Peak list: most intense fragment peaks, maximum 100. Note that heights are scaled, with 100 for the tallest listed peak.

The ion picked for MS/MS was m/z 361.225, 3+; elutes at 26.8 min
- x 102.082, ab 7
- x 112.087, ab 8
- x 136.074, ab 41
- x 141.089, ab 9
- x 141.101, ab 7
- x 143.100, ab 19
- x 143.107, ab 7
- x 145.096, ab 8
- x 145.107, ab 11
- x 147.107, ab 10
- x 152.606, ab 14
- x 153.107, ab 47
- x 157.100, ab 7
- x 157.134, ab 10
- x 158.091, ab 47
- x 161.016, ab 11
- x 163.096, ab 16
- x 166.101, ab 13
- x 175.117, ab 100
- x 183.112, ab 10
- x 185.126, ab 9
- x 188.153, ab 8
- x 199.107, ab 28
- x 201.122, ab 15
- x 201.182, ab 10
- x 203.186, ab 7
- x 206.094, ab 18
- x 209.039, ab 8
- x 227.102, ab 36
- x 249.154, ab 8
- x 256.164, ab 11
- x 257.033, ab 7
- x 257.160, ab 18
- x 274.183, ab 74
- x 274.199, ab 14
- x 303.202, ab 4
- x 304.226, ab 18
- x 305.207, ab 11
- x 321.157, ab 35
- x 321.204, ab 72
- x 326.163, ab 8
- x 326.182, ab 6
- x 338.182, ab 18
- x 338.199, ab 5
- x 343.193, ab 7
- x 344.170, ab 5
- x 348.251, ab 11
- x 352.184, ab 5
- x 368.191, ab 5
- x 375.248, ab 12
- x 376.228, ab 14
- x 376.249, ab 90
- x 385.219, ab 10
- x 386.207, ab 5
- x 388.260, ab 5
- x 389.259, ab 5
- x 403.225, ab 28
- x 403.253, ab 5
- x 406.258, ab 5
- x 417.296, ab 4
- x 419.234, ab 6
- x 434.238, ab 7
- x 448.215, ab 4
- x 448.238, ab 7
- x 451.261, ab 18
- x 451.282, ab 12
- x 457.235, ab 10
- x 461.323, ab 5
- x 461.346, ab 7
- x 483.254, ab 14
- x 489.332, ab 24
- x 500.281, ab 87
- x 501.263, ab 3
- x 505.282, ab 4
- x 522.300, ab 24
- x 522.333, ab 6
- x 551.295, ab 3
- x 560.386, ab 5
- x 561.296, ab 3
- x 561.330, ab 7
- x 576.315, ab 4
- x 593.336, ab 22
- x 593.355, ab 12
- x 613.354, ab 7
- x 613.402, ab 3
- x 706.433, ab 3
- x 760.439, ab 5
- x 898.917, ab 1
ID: (itraq8)-ALAALYR (prob. 0.99)
Calculated mass: 1080.6598 Da | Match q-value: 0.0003 | Organism: Thermococcus eurythermalis | Residues whose order the peaks leave open: none
Peaks accounted for: 175.117 y1; 376.249 b1; 158.091 y1-17; 136.074 imm Y; 321.157 y2-17; 489.332 b2; 522.300 y4; 593.336 y5; 338.182 y2; 451.261 y3; 256.164 internal LAA; 348.251 a1; 112.087 imm R-17; 434.238 y3-17; 461.346 a2; 505.282 y4-17; 576.315 y5-17; 613.402 b4-18; 706.433 y6

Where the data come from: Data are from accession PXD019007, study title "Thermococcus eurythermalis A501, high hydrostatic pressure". The sample was obtained from Thermococcus eurythermalis. Cells lysed in urea/thiourea/CHAPS, reduced, alkylated, acetone precipitated, trypsin digested, 8-plex iTRAQ labelled, pooled, SCX fractionated into 20 fractions; nano-LC C18 35 min gradient, TripleTOF 5600 IDA. Conditions of this sample: strain: A501; material: cells; medium: Thermococcales rich medium; genome: CP008887-CP008888. The proteins were cleaved with trypsin. Instrument | TripleTOF 5600.